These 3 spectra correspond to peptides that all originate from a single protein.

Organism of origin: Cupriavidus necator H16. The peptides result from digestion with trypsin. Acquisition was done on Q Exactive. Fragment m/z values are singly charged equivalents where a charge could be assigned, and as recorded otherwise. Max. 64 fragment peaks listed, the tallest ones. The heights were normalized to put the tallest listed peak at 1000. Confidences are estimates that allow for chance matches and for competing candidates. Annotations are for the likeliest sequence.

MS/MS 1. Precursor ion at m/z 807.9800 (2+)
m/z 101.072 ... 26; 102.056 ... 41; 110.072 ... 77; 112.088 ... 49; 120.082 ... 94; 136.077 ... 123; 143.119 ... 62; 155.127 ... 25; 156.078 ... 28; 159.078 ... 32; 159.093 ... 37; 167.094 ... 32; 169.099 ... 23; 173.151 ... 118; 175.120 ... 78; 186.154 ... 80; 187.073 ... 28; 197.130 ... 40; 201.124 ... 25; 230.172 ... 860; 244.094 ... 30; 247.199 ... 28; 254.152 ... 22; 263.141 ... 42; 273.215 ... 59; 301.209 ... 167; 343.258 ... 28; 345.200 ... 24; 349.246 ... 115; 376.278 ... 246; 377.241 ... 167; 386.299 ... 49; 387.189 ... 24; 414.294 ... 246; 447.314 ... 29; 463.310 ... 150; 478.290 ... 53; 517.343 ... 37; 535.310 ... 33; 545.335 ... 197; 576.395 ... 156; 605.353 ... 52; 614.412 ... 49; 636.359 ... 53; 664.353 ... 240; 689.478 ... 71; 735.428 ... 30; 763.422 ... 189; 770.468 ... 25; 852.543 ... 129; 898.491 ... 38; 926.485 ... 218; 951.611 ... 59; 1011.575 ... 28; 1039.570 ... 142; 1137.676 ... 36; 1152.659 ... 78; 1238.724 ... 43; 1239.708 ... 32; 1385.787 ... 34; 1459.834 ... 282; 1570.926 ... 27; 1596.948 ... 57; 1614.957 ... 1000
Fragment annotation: 376.278 = y(1) +K(tmt), 463.310 = y(2) +S, 576.395 = y(3) +L, 689.478 = y(4) +I, 852.543 = y(5) +Y, 951.611 = y(6) +V, 1137.676 = y(8) +GE, 1238.724 = y(9) +T, 377.241 = b(1) +(tmt)-F, 478.290 = b(2) +T, 535.310 = b(3) +G, 664.353 = b(4) +E, 763.422 = b(5) +V, 926.485 = b(6) +Y, 1039.570 = b(7) +I, 1152.659 = b(8) +L, 349.246 = a(1), 636.359 = a(4), 735.428 = a(5), 898.491 = a(6), 1011.575 = a(7), 1614.957 = parent, 387.189 = TGEV internal, 102.056 = immonium E, 120.082 = immonium F, 136.077 = immonium Y, 230.172 = cleaved tag
Leading candidate: (tmt)-FTGEVYILSK(tmt) - 0.99

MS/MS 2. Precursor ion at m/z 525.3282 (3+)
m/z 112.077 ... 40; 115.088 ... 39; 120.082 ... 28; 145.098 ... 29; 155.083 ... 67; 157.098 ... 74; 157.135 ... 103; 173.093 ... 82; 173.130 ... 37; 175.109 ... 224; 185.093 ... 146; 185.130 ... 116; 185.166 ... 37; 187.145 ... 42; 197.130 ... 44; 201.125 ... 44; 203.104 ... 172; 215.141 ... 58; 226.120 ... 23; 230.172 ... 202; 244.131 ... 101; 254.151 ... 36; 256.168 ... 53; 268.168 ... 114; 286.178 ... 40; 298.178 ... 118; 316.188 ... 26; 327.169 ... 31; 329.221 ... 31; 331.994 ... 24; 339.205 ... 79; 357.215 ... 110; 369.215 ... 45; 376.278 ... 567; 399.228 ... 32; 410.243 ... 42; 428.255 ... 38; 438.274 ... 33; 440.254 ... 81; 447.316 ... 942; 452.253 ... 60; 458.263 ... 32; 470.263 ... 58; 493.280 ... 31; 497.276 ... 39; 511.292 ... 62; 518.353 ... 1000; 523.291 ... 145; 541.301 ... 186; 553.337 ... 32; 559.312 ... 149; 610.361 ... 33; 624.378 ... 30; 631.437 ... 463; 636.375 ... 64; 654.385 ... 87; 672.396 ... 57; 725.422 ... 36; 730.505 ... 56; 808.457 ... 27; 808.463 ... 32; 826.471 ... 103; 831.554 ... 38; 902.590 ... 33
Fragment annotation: 376.278 = y(1) +K(tmt), 447.316 = y(2) +A, 518.353 = y(3) +A, 631.437 = y(4) +L, 730.505 = y(5) +V, 831.554 = y(6) +T, 902.590 = y(7) +A, 203.104 = b(2) +TT, 316.188 = b(3) +L, 559.312 = b(6) +TAA, 672.396 = b(7) +I, 185.093 = b(2)-H2O, 298.178 = b(3)-H2O, 399.228 = b(4)-H2O, 470.263 = b(5)-H2O, 541.301 = b(6)-H2O, 654.385 = b(7)-H2O, 725.422 = b(8)-H2O, 826.471 = b(9)-H2O, 175.109 = a(2), 145.098 = TA-CO internal, 155.083 = TA-H2O internal, 157.135 = AI-CO internal, 173.093 = TA internal, 173.130 = TV-CO internal, 185.130 = AI internal, 187.145 = TL-CO internal, 197.130 = TL-H2O internal, 201.125 = TV internal, 215.141 = TL internal, 226.120 = TAA-H2O internal, 244.131 = TAA internal, 256.168 = AAI internal, 268.168 = LTA-H2O internal, 286.178 = LTA internal, 357.215 = LTAA internal, 230.172 = cleaved tag
Leading candidate: TTLTAAIATVLAAK(tmt) - 0.99

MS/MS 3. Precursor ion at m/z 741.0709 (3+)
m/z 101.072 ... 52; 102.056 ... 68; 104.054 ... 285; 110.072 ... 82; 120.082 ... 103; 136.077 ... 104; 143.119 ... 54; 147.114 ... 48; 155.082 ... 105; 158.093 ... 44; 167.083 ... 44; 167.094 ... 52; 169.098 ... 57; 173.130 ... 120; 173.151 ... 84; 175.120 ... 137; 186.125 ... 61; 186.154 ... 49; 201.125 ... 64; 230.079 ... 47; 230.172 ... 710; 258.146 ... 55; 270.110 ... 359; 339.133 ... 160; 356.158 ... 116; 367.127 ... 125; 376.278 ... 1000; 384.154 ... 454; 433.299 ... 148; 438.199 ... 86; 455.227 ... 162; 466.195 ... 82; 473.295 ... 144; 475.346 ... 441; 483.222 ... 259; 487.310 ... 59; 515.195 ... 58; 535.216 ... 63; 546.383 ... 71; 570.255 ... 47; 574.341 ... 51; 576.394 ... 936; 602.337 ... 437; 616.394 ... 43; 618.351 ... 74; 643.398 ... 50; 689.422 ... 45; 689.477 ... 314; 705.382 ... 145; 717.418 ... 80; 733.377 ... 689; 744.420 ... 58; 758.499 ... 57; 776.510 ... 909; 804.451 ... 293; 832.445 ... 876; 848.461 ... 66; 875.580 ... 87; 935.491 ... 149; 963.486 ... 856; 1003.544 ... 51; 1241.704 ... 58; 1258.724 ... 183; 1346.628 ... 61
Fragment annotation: 376.278 = y(1) +K(tmt), 475.346 = y(2) +V, 576.394 = y(3) +T, 689.477 = y(4) +I, 776.510 = y(5) +S, 875.580 = y(6) +V, 1258.724 = y(10), 473.295 = b(2) +DK(tmt), 602.337 = b(3) +E, 733.377 = b(4) +M, 832.445 = b(5) +V, 963.486 = b(6) +M, 1346.628 = b(10), 758.499 = y(5)-H2O, 1241.704 = y(10)-NH3, 574.341 = a(3), 705.382 = a(4), 804.451 = a(5), 935.491 = a(6), 155.082 = PG internal, 173.130 = SI-CO internal, 201.125 = SI internal, 230.079 = DN internal, 270.110 = PGD internal, 384.154 = PGDN internal, 483.222 = PGDNV internal, 487.310 = K(tmt)E internal, 570.255 = PGDNVS internal, 618.351 = K(tmt)EM internal, 717.418 = K(tmt)EMV internal, 102.056 = immonium E, 104.054 = immonium M, 230.172 = cleaved tag
Leading candidate: DK(tmt)EMVMPGDNVSITVK(tmt) - 0.99

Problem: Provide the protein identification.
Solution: Elongation factor Tu (tuf1, Q0K5Z9).

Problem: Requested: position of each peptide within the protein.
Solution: TTLTAAIATVLAAK (26-39), FTGEVYILSK (307-316), DKEMVMPGDNVSITVK (349-364).

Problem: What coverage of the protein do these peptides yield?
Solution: Coverage 10% (40/396 residues).